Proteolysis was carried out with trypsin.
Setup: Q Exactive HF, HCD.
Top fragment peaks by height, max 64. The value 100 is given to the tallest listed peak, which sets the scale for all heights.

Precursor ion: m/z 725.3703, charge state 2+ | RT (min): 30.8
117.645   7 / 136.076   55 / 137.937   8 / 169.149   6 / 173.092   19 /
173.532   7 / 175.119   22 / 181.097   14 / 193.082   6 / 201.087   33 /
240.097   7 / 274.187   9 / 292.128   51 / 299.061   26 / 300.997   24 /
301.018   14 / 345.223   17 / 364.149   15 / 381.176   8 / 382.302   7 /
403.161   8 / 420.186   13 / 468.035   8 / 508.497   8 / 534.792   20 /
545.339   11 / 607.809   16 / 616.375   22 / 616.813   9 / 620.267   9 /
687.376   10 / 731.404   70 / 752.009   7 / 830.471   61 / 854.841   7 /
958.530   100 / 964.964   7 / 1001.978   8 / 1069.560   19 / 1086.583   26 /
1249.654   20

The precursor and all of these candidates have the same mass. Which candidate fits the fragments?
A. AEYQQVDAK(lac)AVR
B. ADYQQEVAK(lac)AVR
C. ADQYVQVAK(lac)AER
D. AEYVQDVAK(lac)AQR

A fits best. Matched b and y fragment ions: 13 for A, 5 for B, 1 for C and 5 for D.

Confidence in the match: 90%
Peaks accounted for: immonium Y at 136.076, a2 at 173.092, y1 at 175.119, b2 at 201.087, y2 at 274.187, int(YQ) at 292.128, y3 at 345.223, b3 at 364.149, int(YQQ) at 420.186, y9-H2O²⁺ at 534.792, y4 at 545.339, y5 at 616.375, y10-NH3²⁺ at 616.813, b5 at 620.267, y6 at 731.404, y7 at 830.471, y8 at 958.530, y9-NH3 at 1069.560, y9 at 1086.583, y10 at 1249.654